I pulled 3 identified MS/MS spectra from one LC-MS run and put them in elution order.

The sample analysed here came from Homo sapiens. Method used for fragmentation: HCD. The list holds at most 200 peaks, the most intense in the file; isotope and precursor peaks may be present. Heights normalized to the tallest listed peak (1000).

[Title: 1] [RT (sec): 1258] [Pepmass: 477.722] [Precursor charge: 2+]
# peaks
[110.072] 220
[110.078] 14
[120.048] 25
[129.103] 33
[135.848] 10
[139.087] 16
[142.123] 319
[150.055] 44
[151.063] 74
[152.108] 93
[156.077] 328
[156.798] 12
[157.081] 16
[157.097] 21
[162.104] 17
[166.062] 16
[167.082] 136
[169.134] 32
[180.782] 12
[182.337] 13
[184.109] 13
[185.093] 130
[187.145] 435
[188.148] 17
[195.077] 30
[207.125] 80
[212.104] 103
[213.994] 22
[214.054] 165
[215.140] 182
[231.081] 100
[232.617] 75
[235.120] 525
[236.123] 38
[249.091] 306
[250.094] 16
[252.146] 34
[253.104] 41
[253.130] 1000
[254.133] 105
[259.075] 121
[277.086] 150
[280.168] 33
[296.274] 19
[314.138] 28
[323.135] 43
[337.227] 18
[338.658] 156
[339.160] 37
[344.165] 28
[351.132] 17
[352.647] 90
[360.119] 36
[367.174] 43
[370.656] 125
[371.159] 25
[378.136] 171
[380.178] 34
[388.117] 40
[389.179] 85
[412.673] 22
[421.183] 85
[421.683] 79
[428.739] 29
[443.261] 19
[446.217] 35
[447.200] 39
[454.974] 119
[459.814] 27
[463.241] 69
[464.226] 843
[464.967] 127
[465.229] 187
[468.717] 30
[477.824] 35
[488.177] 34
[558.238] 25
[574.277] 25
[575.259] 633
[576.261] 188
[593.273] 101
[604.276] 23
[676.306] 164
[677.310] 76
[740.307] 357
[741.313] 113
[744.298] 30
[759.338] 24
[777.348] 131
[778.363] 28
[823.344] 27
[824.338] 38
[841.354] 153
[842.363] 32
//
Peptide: ITM(+15.99)EPNPH (confidence 99%)
Share of listed intensity explained: 75% | Bond coverage: 7 of 7 | Order taken from the database: none
Fragment assignments: 110.072 -> immonium H | 156.077 -> y1 | 157.081 -> y1 isotope | 184.109 -> int PN-CO | 187.145 -> a2 | 188.148 -> a2 isotope | 212.104 -> int PN | 215.140 -> b2 | 231.081 -> int TM(+15.99)-H2O | 232.617 -> y4++ | 235.120 -> y2-H2O | 236.123 -> y2-H2O isotope | 249.091 -> int TM(+15.99) | 250.094 -> int TM(+15.99) isotope | 253.130 -> y2 | 254.133 -> y2 isotope | 259.075 -> int M(+15.99)E-H2O | 277.086 -> int M(+15.99)E | 338.658 -> y6-CH4SO++ | 339.160 -> y6-CH4SO++ isotope | 344.165 -> b3-H2O | 367.174 -> y3 | 370.656 -> y6++ | 371.159 -> y6++ isotope | 378.136 -> int TM(+15.99)E | 389.179 -> y7-CH4SO++ | 421.183 -> y7++ | 421.683 -> y7++ isotope | 446.217 -> y4-H2O | 447.200 -> y4-NH3 | 464.226 -> y4 | 465.229 -> y4 isotope | 468.717 -> precursor-H2O++ | 575.259 -> y5-H2O | 576.261 -> y5-H2O isotope | 593.273 -> y5 | 676.306 -> y6-CH4SO | 677.310 -> y6-CH4SO isotope | 740.307 -> y6 | 741.313 -> y6 isotope | 823.344 -> y7-H2O | 841.354 -> y7 | 842.363 -> y7 isotope

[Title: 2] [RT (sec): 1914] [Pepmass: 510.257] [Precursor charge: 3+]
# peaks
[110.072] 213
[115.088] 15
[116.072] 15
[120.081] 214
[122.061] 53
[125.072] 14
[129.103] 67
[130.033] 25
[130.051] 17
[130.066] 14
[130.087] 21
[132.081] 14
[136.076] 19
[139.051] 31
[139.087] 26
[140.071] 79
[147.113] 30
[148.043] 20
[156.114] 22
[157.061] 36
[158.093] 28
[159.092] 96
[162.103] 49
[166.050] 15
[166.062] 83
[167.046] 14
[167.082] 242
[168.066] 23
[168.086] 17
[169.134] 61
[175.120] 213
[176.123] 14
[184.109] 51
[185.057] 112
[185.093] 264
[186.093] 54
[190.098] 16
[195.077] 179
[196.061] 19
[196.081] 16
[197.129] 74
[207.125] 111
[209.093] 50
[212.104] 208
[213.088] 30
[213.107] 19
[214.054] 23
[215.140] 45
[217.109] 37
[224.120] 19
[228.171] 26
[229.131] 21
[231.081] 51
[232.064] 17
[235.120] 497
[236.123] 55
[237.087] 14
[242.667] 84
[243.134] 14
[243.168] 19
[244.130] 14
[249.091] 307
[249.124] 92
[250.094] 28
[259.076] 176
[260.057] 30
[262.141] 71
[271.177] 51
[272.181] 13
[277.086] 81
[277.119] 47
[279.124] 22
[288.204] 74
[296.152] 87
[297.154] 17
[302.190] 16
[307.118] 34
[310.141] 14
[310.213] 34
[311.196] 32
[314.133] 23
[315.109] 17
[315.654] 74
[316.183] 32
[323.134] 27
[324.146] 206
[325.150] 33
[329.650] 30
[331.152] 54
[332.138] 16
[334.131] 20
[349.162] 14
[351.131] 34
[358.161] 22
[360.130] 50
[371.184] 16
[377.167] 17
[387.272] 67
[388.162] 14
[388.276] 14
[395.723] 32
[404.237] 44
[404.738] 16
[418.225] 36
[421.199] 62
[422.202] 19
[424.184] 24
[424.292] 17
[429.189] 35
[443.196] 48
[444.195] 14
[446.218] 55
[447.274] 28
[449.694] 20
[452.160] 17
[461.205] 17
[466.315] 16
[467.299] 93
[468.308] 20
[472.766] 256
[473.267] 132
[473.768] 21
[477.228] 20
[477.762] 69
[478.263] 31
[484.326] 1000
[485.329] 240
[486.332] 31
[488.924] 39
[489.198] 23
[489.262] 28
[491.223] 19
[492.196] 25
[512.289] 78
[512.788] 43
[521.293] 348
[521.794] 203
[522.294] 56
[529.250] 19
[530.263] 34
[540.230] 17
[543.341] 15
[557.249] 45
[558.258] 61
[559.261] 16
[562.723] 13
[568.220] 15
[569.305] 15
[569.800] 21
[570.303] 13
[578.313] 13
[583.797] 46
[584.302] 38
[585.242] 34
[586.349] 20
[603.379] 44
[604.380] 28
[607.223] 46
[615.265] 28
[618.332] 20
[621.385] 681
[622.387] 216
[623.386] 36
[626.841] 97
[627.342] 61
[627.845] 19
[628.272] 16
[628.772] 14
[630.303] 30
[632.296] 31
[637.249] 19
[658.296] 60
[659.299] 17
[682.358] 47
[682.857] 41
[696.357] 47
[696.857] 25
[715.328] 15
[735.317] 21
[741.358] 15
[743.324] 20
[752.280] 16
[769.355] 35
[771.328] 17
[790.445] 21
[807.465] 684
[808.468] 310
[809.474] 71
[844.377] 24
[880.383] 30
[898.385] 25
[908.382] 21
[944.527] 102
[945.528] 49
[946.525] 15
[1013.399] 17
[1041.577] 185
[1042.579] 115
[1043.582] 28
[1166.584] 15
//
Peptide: M(+15.99)EPNPHWHPVLR (confidence 99%)
Share of listed intensity explained: 68% | Bond coverage: 10 of 11 | Order taken from the database: M1-E2
Fragment assignments: 110.072 -> immonium H | 158.093 -> y1-NH3 | 159.092 -> immonium W | 169.134 -> int PV-CO | 175.120 -> y1 | 176.123 -> y1 isotope | 184.109 -> int PN-CO | 197.129 -> int PV | 207.125 -> int PH-CO | 212.104 -> int PN | 213.088 -> b2-CH4SO | 213.107 -> int PN isotope | 235.120 -> int PH | 236.123 -> int PH isotope | 242.667 -> y4++ | 243.168 -> y4++ isotope | 249.091 -> a2 | 250.094 -> a2 isotope | 259.076 -> b2-H2O | 271.177 -> y2-NH3 | 272.181 -> y2-NH3 isotope | 277.086 -> b2 | 288.204 -> y2 | 296.152 -> int HW-CO | 297.154 -> int HW-CO isotope | 310.141 -> b3-CH4SO | 310.213 -> int PVL | 311.196 -> y5++ | 324.146 -> int HW | 325.150 -> int HW isotope | 349.162 -> int NPH | 387.272 -> y3 | 388.276 -> y3 isotope | 395.723 -> y6-NH3++ | 404.237 -> y6++ | 404.738 -> y6++ isotope | 421.199 -> int PHW | 422.202 -> int PHW isotope | 424.184 -> b4-CH4SO | 446.218 -> int PNPH | 447.274 -> int HPVL | 461.205 -> int HWH | 466.315 -> y4-H2O | 467.299 -> y4-NH3 | 472.766 -> y7++ | 473.267 -> y7++ isotope | 473.768 -> y7++ 2nd isotope | 484.326 -> y4 | 485.329 -> y4 isotope | 486.332 -> y4 2nd isotope | 488.924 -> precursor-CH4SO+++ | 489.262 -> precursor-CH4SO+++ isotope | 521.293 -> y8++ | 521.794 -> y8++ isotope | 522.294 -> y8++ 2nd isotope | 558.258 -> int PHWH | 559.261 -> int PHWH isotope | 569.800 -> y9-NH3++ | 570.303 -> y9-NH3++ isotope | 578.313 -> y9++ | 618.332 -> y10-NH3++ | 621.385 -> y5 | 622.387 -> y5 isotope | 623.386 -> y5 2nd isotope | 626.841 -> y10++ | 627.342 -> y10++ isotope | 627.845 -> y10++ 2nd isotope | 632.296 -> int PNPHW | 658.296 -> b6-CH4SO | 659.299 -> b6-CH4SO isotope | 682.358 -> y11-H2O++ | 682.857 -> y11-H2O++ isotope | 769.355 -> int PNPHWH | 790.445 -> y6-NH3 | 807.465 -> y6 | 808.468 -> y6 isotope | 809.474 -> y6 2nd isotope | 844.377 -> b7-CH4SO | 880.383 -> a7 | 908.382 -> b7 | 944.527 -> y7 | 945.528 -> y7 isotope | 946.525 -> y7 2nd isotope | 1041.577 -> y8 | 1042.579 -> y8 isotope | 1043.582 -> y8 2nd isotope

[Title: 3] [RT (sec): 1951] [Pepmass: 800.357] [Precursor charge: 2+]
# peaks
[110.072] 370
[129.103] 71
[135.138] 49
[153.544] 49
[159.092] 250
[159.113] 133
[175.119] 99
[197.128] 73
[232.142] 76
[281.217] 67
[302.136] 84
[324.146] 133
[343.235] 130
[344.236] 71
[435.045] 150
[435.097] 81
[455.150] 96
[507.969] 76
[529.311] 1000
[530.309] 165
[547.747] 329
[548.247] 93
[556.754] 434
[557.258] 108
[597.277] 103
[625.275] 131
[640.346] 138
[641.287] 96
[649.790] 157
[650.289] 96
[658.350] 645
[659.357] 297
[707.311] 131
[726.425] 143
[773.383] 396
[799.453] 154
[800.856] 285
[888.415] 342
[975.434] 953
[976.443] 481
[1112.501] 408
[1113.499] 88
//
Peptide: SVDWHSDDEPSLGR (confidence 99%)
Share of listed intensity explained: 84% | Bond coverage: 10 of 13 | Order taken from the database: S1-V2, P10-L12
Fragment assignments: 110.072 -> immonium H | 159.092 -> immonium W | 159.113 -> a2 | 175.119 -> y1 | 232.142 -> y2 | 302.136 -> b3 | 324.146 -> int WH | 529.311 -> y5 | 530.309 -> y5 isotope | 547.747 -> y10-H2O++ | 548.247 -> y10-H2O++ isotope | 556.754 -> y10++ | 557.258 -> y10++ isotope | 597.277 -> a5 | 625.275 -> b5 | 640.346 -> y6-H2O | 641.287 -> y11-NH3++ | 649.790 -> y11++ | 650.289 -> y11++ isotope | 658.350 -> y6 | 659.357 -> y6 isotope | 707.311 -> y12++ | 773.383 -> y7 | 888.415 -> y8 | 975.434 -> y9 | 976.443 -> y9 isotope | 1112.501 -> y10 | 1113.499 -> y10 isotope